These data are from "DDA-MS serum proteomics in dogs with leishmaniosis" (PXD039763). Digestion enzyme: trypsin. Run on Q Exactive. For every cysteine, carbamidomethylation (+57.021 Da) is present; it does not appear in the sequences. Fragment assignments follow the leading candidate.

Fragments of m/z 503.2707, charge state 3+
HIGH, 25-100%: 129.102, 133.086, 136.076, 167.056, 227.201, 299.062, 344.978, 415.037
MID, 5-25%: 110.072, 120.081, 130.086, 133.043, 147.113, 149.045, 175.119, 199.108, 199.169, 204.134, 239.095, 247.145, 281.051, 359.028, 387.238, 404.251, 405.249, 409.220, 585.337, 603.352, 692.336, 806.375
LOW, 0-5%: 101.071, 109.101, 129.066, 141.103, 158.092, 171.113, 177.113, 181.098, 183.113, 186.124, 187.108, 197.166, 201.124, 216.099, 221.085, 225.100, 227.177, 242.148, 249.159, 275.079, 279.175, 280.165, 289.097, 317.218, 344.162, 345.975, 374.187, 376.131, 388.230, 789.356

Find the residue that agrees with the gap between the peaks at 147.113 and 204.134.
Observed 57.021, residue mass 57.021, matched to glycine (G).

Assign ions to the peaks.
  129.10 y1-H2O
  136.08 Y immonium
  204.13 y2
  405.25 b3
  147.11 y1
  404.25 y4
  133.04 C(cam) immonium
  806.38 y7
  585.34 b5-H2O
  130.09 y1-NH3
  603.35 b5
  692.34 y6
  387.24 b3-H2O
  317.22 y3
  186.12 y2-H2O
  101.07 Q immonium
  789.36 y7-NH3
  376.13 CQS internal
  187.11 y2-NH3

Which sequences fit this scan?
KIYPTVNCQSLGK
Posterior probability: 0.99

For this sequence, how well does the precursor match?
Since the calculated m/z is 503.2694, the error works out to +2.5 ppm.

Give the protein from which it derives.
Thiol proteinase inhibitor (A0A8C0SVC3), residues 363 to 375 (other genes whose proteins hold it: 4).